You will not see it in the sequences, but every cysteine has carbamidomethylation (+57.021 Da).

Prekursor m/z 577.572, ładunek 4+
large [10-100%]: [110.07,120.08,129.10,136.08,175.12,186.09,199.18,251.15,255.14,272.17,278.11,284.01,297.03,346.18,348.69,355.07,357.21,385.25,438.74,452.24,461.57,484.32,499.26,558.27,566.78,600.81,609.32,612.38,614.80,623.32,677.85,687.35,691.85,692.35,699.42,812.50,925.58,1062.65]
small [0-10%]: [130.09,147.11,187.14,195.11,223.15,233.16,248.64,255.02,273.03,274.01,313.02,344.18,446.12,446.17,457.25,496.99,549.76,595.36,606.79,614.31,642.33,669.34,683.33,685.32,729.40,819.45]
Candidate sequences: {"RDGKGQVYNNLHLLSQVLPR": 0.99}
Modified residues: none
Theoretical neutral mass: 2306.2607 Da
Matched intensity: 65%
Bonds covered: 12 of 19
Precursor neutral mass: 2306.259 Da
Stretches of unproven order: R1-K4, G5-Q6, V7-N10
What each peak is:
175.12: y1 +R
272.17: y2 +P
385.25: y3 +L
484.32: y4 +V
612.38: y5 +Q
699.42: y6 +S
812.50: y7 +L
925.58: y8 +L
1062.65: y9 +H
457.25: b4
642.33: b6 +GQ
566.78: b10^2+
623.32: b11^2+ +L
691.85: b12^2+ +H
461.57: b12^3+
499.26: b13^3+ +L
255.14: y2-NH3
248.64: b5-H2O^2+
558.27: b10-NH3^2+
614.80: b11-NH3^2+
683.33: b12-NH3^2+
186.09: int GQ
223.15: int LH-CO
251.15: int LH
278.11: int YN
110.07: immonium H
136.08: immonium Y
692.35: b12^2+ isotope

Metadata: The material is from Homo sapiens. The peptides result from digestion with trypsin. Fragmented by HCD.